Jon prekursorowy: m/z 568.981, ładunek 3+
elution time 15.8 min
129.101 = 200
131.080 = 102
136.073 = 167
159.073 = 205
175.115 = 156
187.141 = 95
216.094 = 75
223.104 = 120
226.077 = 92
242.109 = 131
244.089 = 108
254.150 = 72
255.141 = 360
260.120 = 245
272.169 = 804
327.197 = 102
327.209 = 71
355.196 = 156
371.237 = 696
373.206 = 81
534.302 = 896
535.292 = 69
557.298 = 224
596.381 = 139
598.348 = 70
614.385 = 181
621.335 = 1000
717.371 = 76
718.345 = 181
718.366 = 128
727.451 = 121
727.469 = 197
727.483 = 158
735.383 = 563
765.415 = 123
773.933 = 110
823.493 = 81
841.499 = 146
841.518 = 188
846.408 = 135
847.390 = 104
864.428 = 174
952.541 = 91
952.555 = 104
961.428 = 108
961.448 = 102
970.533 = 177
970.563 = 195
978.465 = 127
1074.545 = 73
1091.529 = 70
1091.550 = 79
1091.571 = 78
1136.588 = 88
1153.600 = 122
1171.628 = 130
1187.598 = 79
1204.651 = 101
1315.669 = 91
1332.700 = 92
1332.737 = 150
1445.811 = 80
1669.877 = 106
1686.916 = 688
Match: TGTIKLLNENSYVPR [99%]
Mods: none; Elemental formula: C75H125N21O24; Calculated mass: 1703.9206 Da; Bond coverage: 14 of 14; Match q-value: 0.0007; Species: Homo sapiens
Peak assignments:
129.101 = 200 [n/a]
131.080 = 102 [a2]
136.073 = 167 [imm Y]
159.073 = 205 [b2]
175.115 = 156 [y1]
187.141 = 95 [n/a]
216.094 = 75 [int NE-CO]
223.104 = 120 [n/a]
226.077 = 92 [n/a]
242.109 = 131 [b3-H2O]
244.089 = 108 [int NE]
254.150 = 72 [n/a]
255.141 = 360 [y2-NH3]
260.120 = 245 [b3]
272.169 = 804 [y2]
327.197 = 102 [n/a]
327.209 = 71 [n/a]
355.196 = 156 [b4-H2O]
371.237 = 696 [y3]
373.206 = 81 [b4]
534.302 = 896 [y4]
535.292 = 69 [y14³⁺]
557.298 = 224 [n/a]
596.381 = 139 [b6-H2O]
598.348 = 70 [n/a]
614.385 = 181 [b6]
621.335 = 1000 [y5]
717.371 = 76 [b13²⁺]
718.345 = 181 [y6-NH3]
718.366 = 128 [n/a]
727.451 = 121 [n/a]
727.469 = 197 [b7]
727.483 = 158 [n/a]
735.383 = 563 [y6]
765.415 = 123 [y13-NH3²⁺]
773.933 = 110 [y13²⁺]
823.493 = 81 [b8-H2O]
841.499 = 146 [n/a]
841.518 = 188 [b8]
846.408 = 135 [y7-H2O]
847.390 = 104 [y7-NH3]
864.428 = 174 [y7]
952.541 = 91 [b9-H2O]
952.555 = 104 [n/a]
961.428 = 108 [y8-NH3]
961.448 = 102 [n/a]
970.533 = 177 [n/a]
970.563 = 195 [b9]
978.465 = 127 [y8]
1074.545 = 73 [y9-NH3]
1091.529 = 70 [n/a]
1091.550 = 79 [y9]
1091.571 = 78 [n/a]
1136.588 = 88 [n/a]
1153.600 = 122 [b11-H2O]
1171.628 = 130 [b11]
1187.598 = 79 [y10-NH3]
1204.651 = 101 [y10]
1315.669 = 91 [y11-NH3]
1332.700 = 92 [n/a]
1332.737 = 150 [y11]
1445.811 = 80 [y12]
1669.877 = 106 [n/a]
1686.916 = 688 [n/a]

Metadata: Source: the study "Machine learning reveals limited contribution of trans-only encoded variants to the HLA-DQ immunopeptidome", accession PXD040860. Sample source (organism): Homo sapiens. The sample: run type: fraction series; strain: IHW09060; material: HLA-homozygous B lymphoblastoid cells; medium: RPMI with 15% fetal bovine serum and sodium pyruvate; extract: HLA-DQ-bound peptides (SPVL3 antibody affinity eluate); fraction: RP-HPLC fraction 21. Digestion: none; peptides measured without protease treatment. Instrument = TripleTOF 5600.